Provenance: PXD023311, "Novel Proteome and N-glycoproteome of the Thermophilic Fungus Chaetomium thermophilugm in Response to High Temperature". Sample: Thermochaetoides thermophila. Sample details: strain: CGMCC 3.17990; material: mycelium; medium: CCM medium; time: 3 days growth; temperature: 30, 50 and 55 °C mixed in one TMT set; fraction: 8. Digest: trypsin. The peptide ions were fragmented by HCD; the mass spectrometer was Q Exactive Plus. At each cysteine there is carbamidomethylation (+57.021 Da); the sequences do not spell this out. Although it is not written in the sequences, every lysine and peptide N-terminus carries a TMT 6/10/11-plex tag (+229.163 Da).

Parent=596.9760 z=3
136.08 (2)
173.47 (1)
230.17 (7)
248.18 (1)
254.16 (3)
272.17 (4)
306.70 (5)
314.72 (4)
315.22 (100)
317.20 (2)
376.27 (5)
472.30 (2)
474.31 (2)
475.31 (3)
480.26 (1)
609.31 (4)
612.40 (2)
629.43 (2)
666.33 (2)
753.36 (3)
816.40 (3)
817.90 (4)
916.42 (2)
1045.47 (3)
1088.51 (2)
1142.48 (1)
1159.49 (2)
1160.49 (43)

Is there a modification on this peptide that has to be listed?
No modification to report.

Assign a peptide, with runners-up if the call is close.
SYEGSYEDPRK 99%

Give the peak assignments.
136.08: immonium Y
230.17: tag ion
254.16: int(PR)
306.70: y3-NH3++
315.22: y3++
317.20: b1+
376.27: y1+
480.26: b2+
609.31: b3+
612.40: y3-NH3+
629.43: y3+
666.33: b4+
753.36: b5+
916.42: b6+
1045.47: b7+
1142.48: b8-H2O+
1160.49: b8+

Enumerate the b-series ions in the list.
b1, b2, b3, b4, b5, b6, b7 and b8.